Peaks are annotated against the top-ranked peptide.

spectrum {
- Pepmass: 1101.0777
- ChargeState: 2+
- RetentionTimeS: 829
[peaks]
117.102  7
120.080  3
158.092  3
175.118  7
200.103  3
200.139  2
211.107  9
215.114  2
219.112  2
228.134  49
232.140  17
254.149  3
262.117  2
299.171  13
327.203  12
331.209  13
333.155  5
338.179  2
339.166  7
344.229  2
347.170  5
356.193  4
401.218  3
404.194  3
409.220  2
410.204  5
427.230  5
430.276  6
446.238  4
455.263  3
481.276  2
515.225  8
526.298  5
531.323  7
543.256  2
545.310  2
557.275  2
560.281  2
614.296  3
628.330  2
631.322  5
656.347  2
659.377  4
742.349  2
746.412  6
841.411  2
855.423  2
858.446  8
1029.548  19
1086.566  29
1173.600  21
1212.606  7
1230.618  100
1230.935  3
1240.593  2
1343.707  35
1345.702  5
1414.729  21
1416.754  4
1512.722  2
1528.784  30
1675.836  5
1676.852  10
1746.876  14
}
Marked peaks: y1+ (175.12); y2+ (232.14); y3+ (331.21); y4+ (430.28); y5+ (531.32); y6+ (659.38); y7+ (746.41); y9+ (1029.55); y10+ (1086.57); y11+ (1173.60); y12+ (1230.62); y13+ (1343.71); y14+ (1414.73); y15+ (1528.78); y16+ (1675.84); y17+ (1746.88); b2+ (228.13); b3+ (327.20); b4+ (455.26); b5+ (526.30); b8+ (858.45); y1-NH3+ (158.09); y2-NH3+ (215.11); y12-H2O+ (1212.61); b2-NH3+ (211.11); b6-NH3+ (656.35); b8-NH3+ (841.41); a2+ (200.14); internal-QA (200.10); internal-AF (219.11); internal-FN (262.12); internal-VQA (299.17); internal-AFN (333.16); internal-QAF (347.17); internal-QVQ (356.19); internal-AFNA (404.19); internal-QVQA (427.23); internal-VQAF (446.24); imm. F (120.08); y16+ iso1 (1676.85)
Call: VQVQAFNAIGSGPWSQTVVGR
Probability: 0.99
Monoisotopic mass: 2200.1389 Da | Share of listed intensity explained: 86% | Bonds covered: 18 of 20 | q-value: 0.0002 | Residues whose order the peaks leave open: V1-Q2, P13-W14

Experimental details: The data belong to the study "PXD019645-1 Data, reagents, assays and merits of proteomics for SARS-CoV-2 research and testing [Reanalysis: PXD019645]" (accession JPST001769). Proteolysis was carried out with trypsin. Acquired on Orbitrap Fusion Lumos.